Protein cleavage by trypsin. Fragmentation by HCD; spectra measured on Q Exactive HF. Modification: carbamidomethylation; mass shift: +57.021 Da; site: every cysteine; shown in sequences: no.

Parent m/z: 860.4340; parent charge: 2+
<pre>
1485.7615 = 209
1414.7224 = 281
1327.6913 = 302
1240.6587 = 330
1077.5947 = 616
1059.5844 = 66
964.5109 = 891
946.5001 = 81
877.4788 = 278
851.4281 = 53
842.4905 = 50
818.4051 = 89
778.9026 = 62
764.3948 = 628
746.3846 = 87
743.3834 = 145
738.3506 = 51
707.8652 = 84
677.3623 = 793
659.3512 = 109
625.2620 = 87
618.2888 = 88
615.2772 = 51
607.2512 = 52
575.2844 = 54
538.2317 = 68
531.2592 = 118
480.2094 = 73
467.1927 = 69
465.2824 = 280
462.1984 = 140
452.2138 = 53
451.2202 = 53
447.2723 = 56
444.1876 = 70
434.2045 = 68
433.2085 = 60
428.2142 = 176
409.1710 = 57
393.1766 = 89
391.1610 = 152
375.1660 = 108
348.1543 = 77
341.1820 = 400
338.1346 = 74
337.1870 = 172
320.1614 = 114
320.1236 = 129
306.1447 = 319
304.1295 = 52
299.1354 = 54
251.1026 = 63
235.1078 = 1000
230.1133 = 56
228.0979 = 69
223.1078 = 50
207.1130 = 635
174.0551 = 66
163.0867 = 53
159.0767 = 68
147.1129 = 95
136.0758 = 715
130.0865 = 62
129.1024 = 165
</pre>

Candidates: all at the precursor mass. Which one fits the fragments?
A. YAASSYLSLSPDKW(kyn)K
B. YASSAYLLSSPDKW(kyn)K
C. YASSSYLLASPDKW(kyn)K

YAASSYLSLSPDKW(kyn)K, labeled A.

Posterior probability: 90%
Explained peaks: 147.1129 y1, 337.1870 y2, 465.2824 y3, 677.3623 y5, 764.3948 y6, 877.4788 y7, 964.5109 y8, 1077.5947 y9, 1240.6587 y10, 1327.6913 y11, 1414.7224 y12, 707.8652 y12^2+, 1485.7615 y13, 743.3834 y13^2+, 778.9026 y14^2+, 235.1078 b2, 306.1447 b3, 393.1766 b4, 480.2094 b5, 129.1024 y1-H2O, 130.0865 y1-NH3, 320.1614 y2-NH3, 447.2723 y3-H2O, 659.3512 y5-H2O, 746.3846 y6-H2O, 946.5001 y8-H2O, 1059.5844 y9-H2O, 375.1660 b4-H2O, 462.1984 b5-H2O, 625.2620 b6-H2O, 738.3506 b7-H2O, 207.1130 a2, 452.2138 a5, 851.4281 p-H2O^2+, 159.0767 int. AS, 223.1078 int. SY-CO, 230.1133 int. AAS, 251.1026 int. SY, 320.1236 int. SSY-H2O, 338.1346 int. SSY, 341.1820 int. PDK, 409.1710 int. ASSY, 428.2142 int. SPDK, 434.2045 int. DKW(kyn), 451.2202 int. SSYL, 531.2592 int. PDKW(kyn), 136.0758 immonium Y